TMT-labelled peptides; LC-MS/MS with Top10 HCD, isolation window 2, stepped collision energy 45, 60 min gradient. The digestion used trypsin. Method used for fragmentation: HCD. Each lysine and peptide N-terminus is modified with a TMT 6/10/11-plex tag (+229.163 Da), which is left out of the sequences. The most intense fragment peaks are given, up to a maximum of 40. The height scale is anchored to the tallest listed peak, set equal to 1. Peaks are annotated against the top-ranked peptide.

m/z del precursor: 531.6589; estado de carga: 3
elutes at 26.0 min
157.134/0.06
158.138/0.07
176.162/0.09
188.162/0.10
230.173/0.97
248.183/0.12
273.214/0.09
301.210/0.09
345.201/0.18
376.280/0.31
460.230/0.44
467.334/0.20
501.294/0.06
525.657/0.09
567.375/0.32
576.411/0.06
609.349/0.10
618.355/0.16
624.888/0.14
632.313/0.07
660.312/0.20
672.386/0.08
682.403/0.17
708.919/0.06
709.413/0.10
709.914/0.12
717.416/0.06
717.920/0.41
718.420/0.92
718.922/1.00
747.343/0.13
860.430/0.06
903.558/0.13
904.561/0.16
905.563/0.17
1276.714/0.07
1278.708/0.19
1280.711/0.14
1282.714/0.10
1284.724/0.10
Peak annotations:
230.173,whole tag
345.201,b(1)+
376.280,y(1)+
460.230,b(2)+
467.334,y(4)++
525.657,parent-H2O+++
567.375,y(6)++
609.349,b(7)++
624.888,y(7)++
632.313,a(4)+
660.312,b(4)+
747.343,b(5)+
860.430,b(6)+
Suggested sequence: DDAESLKK
ID confidence: 99%
Theoretical neutral mass: 1591.9390 Da
Error: +10.0 ppm
Cleavages seen: 6 of 7
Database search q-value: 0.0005
Residues whose order the peaks leave open: A3-E4